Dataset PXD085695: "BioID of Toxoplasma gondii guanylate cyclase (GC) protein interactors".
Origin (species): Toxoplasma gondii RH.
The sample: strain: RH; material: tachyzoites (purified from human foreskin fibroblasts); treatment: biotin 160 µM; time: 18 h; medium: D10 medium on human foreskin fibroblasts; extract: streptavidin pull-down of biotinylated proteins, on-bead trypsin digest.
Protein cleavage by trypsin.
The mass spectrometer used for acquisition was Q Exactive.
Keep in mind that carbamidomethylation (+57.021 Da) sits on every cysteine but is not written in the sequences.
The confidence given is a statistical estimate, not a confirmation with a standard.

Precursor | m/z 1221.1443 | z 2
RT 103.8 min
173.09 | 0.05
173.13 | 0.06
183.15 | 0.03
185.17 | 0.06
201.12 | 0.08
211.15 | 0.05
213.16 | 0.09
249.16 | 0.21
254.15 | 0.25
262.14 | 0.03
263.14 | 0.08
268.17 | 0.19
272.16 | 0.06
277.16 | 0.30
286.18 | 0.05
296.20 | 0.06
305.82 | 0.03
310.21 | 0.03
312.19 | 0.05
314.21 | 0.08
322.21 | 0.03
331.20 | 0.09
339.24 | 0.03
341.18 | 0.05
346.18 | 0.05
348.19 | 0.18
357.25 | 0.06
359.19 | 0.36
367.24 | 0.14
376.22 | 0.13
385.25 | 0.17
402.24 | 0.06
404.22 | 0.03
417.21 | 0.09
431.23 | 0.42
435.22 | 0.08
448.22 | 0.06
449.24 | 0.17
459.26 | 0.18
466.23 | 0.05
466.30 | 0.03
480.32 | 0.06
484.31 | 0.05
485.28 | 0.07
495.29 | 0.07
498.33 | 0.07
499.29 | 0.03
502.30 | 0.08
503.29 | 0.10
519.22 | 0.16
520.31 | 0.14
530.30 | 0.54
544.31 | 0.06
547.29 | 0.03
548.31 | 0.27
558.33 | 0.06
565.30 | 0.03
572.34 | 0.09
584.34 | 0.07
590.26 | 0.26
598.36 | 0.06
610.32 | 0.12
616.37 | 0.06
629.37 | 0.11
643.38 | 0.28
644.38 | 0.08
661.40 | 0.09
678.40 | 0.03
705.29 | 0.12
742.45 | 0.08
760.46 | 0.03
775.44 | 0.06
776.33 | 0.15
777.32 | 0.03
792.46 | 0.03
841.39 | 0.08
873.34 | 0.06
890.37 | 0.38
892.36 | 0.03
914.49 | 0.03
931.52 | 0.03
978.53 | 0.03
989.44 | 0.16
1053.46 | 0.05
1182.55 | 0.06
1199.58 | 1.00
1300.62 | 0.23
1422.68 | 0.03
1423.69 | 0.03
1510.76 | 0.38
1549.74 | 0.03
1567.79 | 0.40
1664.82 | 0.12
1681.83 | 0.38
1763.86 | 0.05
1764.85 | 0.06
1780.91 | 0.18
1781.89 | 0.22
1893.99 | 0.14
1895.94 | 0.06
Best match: YLATVIVNGPLTPLVNADACPDK (prob. 0.99)
Calculated monoisotopic mass: 2440.2672 Da
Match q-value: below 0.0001
Observed mass: 2440.274 Da
Fragment assignments: [(1199.58, "y11"), (530.30, "b5-H2O"), (431.23, "b4-H2O"), (1567.79, "y15"), (890.37, "y8"), (1510.76, "y14"), (1681.83, "y16"), (359.19, "y3"), (277.16, "b2"), (643.38, "b6-H2O"), (548.31, "b5"), (590.26, "y5"), (254.15, "internal ATV-H2O"), (1300.62, "y12"), (249.16, "a2"), (268.17, "internal GPL"), (348.19, "b3"), (1780.91, "y17"), (385.25, "internal LATV"), (449.24, "b4"), (519.22, "y4"), (989.44, "y9"), (776.33, "y7"), (520.31, "a5"), (1893.99, "y18"), (705.29, "y6"), (610.32, "internal PLVNAD"), (213.16, "internal VI"), (661.40, "b6"), (742.45, "b7-H2O"), (201.12, "internal TV"), (314.21, "internal TVI"), (495.29, "internal PLVNA"), (1182.55, "y11-NH3"), (173.13, "internal TV-CO"), (1764.85, "y17-NH3+i"), (873.34, "y8-NH3"), (272.16, "internal ATV"), (296.20, "internal TVI-H2O"), (185.17, "internal VI-CO"), (341.18, "y3-H2O"), (312.19, "internal PLT"), (211.15, "internal PL"), (1763.86, "y17-NH3"), (173.09, "internal AT"), (286.18, "internal LAT"), (262.14, "y2"), (931.52, "b9"), (183.15, "internal PL-CO"), (310.21, "internal PLV"), (760.46, "b7")]